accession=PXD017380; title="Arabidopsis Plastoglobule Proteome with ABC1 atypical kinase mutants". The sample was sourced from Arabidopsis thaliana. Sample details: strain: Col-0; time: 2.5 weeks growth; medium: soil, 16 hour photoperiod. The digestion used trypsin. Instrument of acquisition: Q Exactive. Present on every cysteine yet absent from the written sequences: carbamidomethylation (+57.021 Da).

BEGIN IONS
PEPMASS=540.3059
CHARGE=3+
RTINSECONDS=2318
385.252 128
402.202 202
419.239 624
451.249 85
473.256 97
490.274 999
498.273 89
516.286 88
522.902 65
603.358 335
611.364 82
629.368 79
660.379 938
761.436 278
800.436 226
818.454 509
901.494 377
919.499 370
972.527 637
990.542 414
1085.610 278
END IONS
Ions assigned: 419.24 y_3 +PFR, 490.27 y_4 +A, 603.36 y_5 +I, 660.38 y_6 +G, 761.44 y_7 +T, 818.45 y_8 +G, 919.50 y_9 +T, 990.54 y_10 +A, 385.25 b_4, 516.29 b_5 +M, 629.37 b_6 +L, 473.26 y_4-NH3, 800.44 y_8-H2O, 901.49 y_9-H2O, 451.25 y_9-H2O²⁺, 972.53 y_10-H2O, 1085.61 y_11-H2O, 498.27 b_5-H2O, 611.36 b_6-H2O
Likeliest peptide: ATVIMLATGTGIAPFR (firm, 99%)
Modifications: none
Mass error: +2.9 ppm
Explained intensity: 96%
Bond coverage: 10 of 15
Measured neutral mass: 1617.896 Da
Residues whose order the peaks leave open: A1-I4, P14-R16